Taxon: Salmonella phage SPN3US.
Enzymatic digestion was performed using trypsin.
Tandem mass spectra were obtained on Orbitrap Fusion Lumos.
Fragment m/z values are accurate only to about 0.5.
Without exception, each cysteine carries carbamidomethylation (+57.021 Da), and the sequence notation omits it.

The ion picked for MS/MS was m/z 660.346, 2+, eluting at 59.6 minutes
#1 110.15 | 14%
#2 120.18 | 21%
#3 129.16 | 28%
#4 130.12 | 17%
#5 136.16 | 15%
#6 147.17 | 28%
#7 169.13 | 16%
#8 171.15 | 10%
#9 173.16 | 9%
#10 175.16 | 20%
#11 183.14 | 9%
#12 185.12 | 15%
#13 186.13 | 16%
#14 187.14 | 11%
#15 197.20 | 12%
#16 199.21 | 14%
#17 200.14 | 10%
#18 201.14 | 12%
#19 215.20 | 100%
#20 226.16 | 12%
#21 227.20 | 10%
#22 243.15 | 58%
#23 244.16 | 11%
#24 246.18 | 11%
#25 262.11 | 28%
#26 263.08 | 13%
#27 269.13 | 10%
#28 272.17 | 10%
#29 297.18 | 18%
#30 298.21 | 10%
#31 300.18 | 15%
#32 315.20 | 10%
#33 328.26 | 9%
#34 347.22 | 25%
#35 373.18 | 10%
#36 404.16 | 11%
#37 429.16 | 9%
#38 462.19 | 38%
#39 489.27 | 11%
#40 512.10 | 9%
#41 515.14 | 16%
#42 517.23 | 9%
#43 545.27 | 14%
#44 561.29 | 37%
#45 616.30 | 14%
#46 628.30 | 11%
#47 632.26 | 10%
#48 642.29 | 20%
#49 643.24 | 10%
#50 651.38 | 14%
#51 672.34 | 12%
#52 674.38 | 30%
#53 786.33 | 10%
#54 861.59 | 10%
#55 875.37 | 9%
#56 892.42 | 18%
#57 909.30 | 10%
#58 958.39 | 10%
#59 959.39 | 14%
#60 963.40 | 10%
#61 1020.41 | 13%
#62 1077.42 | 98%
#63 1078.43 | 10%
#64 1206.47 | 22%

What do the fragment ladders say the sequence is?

Precursor m/z 660.346, charge 2+, neutral mass 1318.677 Da.

y series read C-terminus first; origin at water plus a proton (19.018):
y1 147.17: +128.15 = K/Q
y2 246.18: +99.01 = V
y3 347.22: +101.04 = T
y4 462.19: +114.97 = D
y5 561.29: +99.10 = V
y6 674.38: +113.09 = L/I
y ion 892.42: +218.04 = tentatively A + F, or A + M(+15.99), or M + S, order unknown
y ion 963.40: +70.98 = A
y ion 1020.41: +57.01 = G
y ion 1077.42: +57.01 = G
y ion 1206.47: +129.05 = E
MH+ minus the last y ion: 113.21 = L/I

b ions read from the N-terminal end; the starting point is a proton (1.007):
b2 243.15: +242.14 = tentatively E + L/I, or K/Q + N, order unknown
b3 300.18: +57.03 = G

Result: LEGGA(218.04 Da)LVDTV(K/Q), incomplete where a mass is shown. Leu and Ile weigh the same, so both are written L.

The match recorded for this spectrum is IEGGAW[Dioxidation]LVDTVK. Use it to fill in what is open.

218.04 = W[Dioxidation] (calculated 218.069)
The whole peptide comes to 1318.677 Da, against 1318.677 measured.

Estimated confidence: highly likely, 90%
Peak annotations: 129.16 [y1-H2O]; 147.17 [y1]; 215.20 [a2]; 243.15 [b2]; 246.18 [y2]; 272.17 [a3]; 300.18 [b3]; 347.22 [y3]; 462.19 [y4]; 561.29 [y5]; 628.30 [b6-H2O]; 651.38 [parent-H2O^2+]; 674.38 [y6]; 892.42 [y7]; 963.40 [y8]; 1020.41 [y9]; 1077.42 [y10]; 1078.43 [y10 iso1]; 1206.47 [y11]